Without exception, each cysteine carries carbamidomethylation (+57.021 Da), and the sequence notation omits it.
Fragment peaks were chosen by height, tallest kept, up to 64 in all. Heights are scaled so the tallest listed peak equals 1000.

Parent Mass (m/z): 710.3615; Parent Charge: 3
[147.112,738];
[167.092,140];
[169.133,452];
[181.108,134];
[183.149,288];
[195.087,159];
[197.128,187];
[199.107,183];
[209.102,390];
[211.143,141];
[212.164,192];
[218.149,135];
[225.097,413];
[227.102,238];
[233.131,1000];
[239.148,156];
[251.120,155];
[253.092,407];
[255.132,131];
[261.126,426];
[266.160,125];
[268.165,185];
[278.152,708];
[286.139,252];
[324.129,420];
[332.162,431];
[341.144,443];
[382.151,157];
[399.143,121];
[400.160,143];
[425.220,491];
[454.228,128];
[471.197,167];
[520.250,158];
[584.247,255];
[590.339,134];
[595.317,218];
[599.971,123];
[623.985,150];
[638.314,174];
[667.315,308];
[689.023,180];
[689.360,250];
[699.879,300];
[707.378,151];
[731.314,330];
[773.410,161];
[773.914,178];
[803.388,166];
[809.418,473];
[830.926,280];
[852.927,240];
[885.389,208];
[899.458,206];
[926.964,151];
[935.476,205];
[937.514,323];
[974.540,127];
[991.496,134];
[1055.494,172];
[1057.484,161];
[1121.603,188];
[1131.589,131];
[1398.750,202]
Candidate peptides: {"M[Oxidation]IAHDFPGIGHKVDAVFMK": "almost certain, 99%"}
Modified residues: oxidation on M1
Elemental formula: C97H149N25O25S2
Monoisotopic mass: 2128.0598 Da
Precursor mass error: +1.4 ppm
Matched intensity: 73%
From protein: Interstitial collagenase (MMP1, P03956)
Species: Homo sapiens
Observed mass: 2128.063 Da
Order not fixed by the main ion series: M1-I2, P7-G8, V13-A15
Peak annotations: 233.131 -> a2, 147.112 -> y1, 278.152 -> y2, 425.220 -> y3, 809.418 -> y7, 332.162 -> b3, 261.126 -> b2, 324.129 -> int AHD, 225.097 -> int HD-CO, 253.092 -> int HD, 209.102 -> int AH, 731.314 -> b6, 937.514 -> y8, 667.315 -> b6-CH4SO, 699.879 -> y13++, 830.926 -> y15++, 584.247 -> b5, 286.139 -> int VDA, 689.360 -> precursor-CH4SO+++ M+1, 852.927 -> b16++, 885.389 -> b8, 899.458 -> y16++, 1398.750 -> y13, 197.128 -> b2-CH4SO, 268.165 -> b3-CH4SO, 689.023 -> precursor-CH4SO+++, 773.914 -> y14++ M+1, 1055.494 -> b10, 471.197 -> int AHDF, 803.388 -> b15++, 773.410 -> y14++, 195.087 -> int GH, 520.250 -> b5-CH4SO, 400.160 -> int HDF, 167.092 -> int GH-CO, 181.108 -> int AH-CO, 590.339 -> int PGIGHK, 991.496 -> b10-CH4SO, 1131.589 -> y10, 266.160 -> int HK, 599.971 -> y16+++

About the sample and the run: The biological source of the sample is Homo sapiens. Experimental condition: strain: MDA-MB-231; material: conditioned medium (secretome); method: SILAC, Q Exactive. Protease used: trypsin. The technique used to fragment the peptides was HCD.